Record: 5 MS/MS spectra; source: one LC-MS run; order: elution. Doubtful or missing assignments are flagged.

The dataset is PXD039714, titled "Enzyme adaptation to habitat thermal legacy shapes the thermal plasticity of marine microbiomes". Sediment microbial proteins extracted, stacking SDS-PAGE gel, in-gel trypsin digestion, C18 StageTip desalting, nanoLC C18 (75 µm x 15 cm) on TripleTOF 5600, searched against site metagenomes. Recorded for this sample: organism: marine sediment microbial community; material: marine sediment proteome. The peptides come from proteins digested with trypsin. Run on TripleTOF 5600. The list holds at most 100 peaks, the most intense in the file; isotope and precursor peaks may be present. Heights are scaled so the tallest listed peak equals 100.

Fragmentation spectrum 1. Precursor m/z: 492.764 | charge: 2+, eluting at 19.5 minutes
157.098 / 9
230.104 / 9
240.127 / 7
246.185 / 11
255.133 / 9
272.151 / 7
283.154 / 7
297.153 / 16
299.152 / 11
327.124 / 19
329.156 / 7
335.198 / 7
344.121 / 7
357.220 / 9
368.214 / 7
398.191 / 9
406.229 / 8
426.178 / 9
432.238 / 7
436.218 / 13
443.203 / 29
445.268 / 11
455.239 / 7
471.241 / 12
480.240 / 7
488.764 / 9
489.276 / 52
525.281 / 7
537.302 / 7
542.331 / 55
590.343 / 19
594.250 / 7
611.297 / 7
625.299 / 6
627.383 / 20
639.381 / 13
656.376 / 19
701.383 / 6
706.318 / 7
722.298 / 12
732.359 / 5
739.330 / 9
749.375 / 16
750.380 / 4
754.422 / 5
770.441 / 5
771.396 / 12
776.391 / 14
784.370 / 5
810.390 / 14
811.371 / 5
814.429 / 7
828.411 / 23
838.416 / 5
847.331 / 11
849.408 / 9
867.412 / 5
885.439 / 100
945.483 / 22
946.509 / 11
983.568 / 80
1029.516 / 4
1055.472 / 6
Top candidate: VGGDNPAQVK [probable]
Backbone bonds with an ion: 7 of 9
Marked peaks: 157.098 is b2 | 246.185 is y2 | 344.121 is internal-GGDN | 357.220 is y3-NH3 | 542.331 is y5 | 594.250 is b7-NH3 | 656.376 is y6 | 722.298 is b8-NH3 | 739.330 is b8 | 771.396 is y7 | 828.411 is y8 | 838.416 is b9 | 885.439 is y9

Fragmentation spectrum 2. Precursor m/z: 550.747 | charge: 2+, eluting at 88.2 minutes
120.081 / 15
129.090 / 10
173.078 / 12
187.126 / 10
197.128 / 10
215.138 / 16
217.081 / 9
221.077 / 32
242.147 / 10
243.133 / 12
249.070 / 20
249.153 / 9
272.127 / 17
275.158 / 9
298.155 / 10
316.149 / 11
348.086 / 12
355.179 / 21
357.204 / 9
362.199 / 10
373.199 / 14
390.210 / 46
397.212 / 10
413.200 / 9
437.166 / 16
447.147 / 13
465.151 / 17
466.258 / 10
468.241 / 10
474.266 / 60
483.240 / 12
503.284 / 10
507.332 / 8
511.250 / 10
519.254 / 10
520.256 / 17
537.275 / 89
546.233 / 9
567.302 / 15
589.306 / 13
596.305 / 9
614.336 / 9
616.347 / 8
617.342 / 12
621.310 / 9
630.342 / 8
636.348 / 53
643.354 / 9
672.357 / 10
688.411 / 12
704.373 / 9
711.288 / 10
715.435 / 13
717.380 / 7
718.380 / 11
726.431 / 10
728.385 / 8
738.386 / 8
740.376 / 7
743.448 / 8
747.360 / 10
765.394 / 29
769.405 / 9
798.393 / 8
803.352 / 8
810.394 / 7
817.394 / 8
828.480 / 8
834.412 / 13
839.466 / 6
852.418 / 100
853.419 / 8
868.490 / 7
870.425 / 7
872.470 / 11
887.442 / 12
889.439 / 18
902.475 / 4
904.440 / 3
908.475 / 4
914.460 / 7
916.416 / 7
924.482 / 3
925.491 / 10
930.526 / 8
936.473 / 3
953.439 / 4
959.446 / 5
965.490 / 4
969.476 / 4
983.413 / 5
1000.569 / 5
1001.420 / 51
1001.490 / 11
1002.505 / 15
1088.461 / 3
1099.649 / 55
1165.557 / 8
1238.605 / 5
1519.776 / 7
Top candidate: VC[+45.9877]SEVFGSAR [probable]
Marked peaks: 120.081 is immonium F | 221.077 is a2 | 249.070 is b2 | 316.149 is internal-SEV | 390.210 is y4 | 465.151 is b4 | 520.256 is y5-NH3 | 537.275 is y5 | 636.348 is y6 | 711.288 is b6 | 765.394 is y7 | 834.412 is y8-H2O | 852.418 is y8 | 853.419 is y8 M+1 | 983.413 is y9-H2O | 1001.420 is y9

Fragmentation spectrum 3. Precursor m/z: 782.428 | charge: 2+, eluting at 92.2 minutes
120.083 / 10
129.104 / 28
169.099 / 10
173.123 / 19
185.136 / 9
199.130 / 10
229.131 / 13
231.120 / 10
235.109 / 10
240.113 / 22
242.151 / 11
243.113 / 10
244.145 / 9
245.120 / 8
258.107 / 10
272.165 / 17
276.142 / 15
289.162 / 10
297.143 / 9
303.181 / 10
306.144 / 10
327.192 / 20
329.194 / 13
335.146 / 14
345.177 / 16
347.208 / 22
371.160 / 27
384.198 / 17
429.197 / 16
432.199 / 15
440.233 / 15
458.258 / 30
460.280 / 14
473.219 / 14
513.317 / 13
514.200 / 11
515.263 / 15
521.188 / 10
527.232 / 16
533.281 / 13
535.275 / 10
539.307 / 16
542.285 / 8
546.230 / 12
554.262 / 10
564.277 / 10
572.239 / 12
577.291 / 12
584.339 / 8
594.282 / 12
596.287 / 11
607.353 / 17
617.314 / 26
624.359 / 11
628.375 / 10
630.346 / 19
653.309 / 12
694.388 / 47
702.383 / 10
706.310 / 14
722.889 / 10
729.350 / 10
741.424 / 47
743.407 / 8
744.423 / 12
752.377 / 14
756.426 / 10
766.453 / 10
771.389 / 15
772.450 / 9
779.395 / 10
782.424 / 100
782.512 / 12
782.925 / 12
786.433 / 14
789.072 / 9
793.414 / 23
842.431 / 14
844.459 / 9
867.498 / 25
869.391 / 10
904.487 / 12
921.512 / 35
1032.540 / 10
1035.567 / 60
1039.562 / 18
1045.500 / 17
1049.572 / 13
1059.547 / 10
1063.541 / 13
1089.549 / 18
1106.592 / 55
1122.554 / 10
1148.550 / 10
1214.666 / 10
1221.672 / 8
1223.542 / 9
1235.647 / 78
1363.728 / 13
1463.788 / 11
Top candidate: SLKEGQQVSFIATR [secure]
Backbone bonds with an ion: 10 of 13
Marked peaks: 120.083 is immonium F | 329.194 is y3-H2O | 347.208 is y3 | 458.258 is b4 | 460.280 is y4 | 607.353 is y5 | 694.388 is y6 | 743.407 is a7 | 771.389 is b7 | 782.424 is p++ | 782.925 is p++ M+1 | 904.487 is y8-NH3 | 921.512 is y8 | 1032.540 is y9-NH3 | 1049.572 is y9 | 1089.549 is y10-NH3 | 1106.592 is y10 | 1235.647 is y11 | 1363.728 is y12

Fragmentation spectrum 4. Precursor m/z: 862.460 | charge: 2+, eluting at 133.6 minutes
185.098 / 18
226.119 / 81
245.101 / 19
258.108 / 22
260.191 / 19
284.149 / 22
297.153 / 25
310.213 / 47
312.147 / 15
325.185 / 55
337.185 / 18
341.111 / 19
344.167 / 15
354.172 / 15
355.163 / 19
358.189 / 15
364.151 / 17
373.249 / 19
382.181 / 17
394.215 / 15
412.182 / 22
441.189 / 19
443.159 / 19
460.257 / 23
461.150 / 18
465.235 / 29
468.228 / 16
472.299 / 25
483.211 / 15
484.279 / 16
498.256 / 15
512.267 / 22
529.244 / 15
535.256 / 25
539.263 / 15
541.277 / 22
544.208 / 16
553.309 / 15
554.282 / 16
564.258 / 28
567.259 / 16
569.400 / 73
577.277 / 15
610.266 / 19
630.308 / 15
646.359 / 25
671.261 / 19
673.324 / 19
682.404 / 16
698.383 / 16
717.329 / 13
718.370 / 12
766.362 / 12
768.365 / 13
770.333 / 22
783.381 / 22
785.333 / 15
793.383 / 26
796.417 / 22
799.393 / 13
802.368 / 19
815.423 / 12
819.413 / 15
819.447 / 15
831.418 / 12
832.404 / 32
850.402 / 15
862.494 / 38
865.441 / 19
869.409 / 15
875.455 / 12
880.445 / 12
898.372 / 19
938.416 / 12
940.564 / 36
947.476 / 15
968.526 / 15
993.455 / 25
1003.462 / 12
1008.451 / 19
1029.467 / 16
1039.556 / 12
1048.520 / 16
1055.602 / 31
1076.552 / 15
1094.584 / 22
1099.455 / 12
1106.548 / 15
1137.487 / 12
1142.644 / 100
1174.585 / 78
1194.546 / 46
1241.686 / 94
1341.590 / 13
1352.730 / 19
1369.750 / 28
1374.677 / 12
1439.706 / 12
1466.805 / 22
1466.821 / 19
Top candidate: ADAPQVSDEELPVLIK [uncertain]; else ADAPQVSDEELPVLLK [uncertain]
The sequence fits with Ile and with Leu.
Marked peaks (top candidate): 258.108 is b3 | 297.153 is internal-APQ | 310.213 is internal-LPV | 325.185 is internal-PQV | 355.163 is b4 | 412.182 is internal-DAPQ | 461.150 is internal-SDEE | 483.211 is b5 | 569.400 is y5 | 940.564 is y8 | 1055.602 is y9 | 1137.487 is b11-H2O | 1142.644 is y10 | 1241.686 is y11 | 1352.730 is y12-NH3 | 1369.750 is y12 | 1466.805 is y13

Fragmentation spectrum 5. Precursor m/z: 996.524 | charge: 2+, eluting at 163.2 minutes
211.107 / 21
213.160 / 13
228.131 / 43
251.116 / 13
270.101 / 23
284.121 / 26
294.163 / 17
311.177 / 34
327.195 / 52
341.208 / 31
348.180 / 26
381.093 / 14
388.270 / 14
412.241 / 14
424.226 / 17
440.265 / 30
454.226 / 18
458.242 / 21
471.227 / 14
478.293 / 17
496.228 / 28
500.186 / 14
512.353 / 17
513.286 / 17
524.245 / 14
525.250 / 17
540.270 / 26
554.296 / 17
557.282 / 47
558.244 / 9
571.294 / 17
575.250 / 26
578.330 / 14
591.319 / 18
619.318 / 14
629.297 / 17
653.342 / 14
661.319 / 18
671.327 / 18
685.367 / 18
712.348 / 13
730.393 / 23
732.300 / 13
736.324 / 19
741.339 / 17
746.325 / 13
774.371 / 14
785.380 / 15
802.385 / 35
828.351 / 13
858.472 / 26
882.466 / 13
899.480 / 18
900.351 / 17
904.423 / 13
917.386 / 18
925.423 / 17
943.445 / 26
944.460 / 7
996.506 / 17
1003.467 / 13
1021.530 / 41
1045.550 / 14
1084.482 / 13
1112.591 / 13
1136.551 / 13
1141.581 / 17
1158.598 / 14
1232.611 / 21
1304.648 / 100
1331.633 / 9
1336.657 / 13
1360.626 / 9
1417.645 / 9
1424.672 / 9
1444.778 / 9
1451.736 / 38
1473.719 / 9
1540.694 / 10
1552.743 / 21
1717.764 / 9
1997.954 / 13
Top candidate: VLNLTFPADYQNLDLAGK [probable]
Backbone bonds with an ion: 7 of 17
Marked peaks: 213.160 is b2 | 858.472 is y8 | 1021.530 is y9 | 1136.551 is y10 | 1304.648 is y12 | 1451.736 is y13 | 1552.743 is y14